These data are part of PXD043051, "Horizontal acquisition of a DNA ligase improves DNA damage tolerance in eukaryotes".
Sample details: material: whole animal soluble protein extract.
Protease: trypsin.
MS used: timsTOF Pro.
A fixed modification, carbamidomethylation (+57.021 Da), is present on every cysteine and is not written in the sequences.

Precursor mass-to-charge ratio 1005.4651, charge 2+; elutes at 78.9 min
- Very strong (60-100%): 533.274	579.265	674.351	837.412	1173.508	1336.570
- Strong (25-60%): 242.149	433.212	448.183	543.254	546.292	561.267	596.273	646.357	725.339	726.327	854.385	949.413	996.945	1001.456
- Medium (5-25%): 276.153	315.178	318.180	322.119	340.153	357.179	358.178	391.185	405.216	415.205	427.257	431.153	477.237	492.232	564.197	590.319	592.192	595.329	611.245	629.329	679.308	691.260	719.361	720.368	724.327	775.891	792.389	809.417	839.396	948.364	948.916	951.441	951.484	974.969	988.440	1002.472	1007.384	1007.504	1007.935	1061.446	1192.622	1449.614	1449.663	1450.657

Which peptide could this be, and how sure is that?
1. IQDGFIYGDFQFSTDEK (99%)

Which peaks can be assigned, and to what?
b2 242.149, y2 276.153, int. GFI 318.180, b3-NH3 340.153, b3 357.179, y3 391.185, int. DGFI 433.212, int. QDGF 448.183, y4 492.232, a5 533.274, b5-H2O 543.254, b5 561.267, y5 579.265, a6 646.357, b6 674.351, y12(2+) 725.339, y6 726.327, a7 809.417, b7 837.412, y7 854.385, y16(2+) 948.916, y16(2+) isotope 949.413, parent-NH3(2+) 996.945, y8 1001.456, y10 1173.508, y11 1336.570, y12 1449.663, y12 isotope 1450.657
Likely also present: AELLYEGPQDDEAFLGIK/2 at m/z 1004.49, with b4 427.257, b5 590.319, b6 719.361, y9 1007.504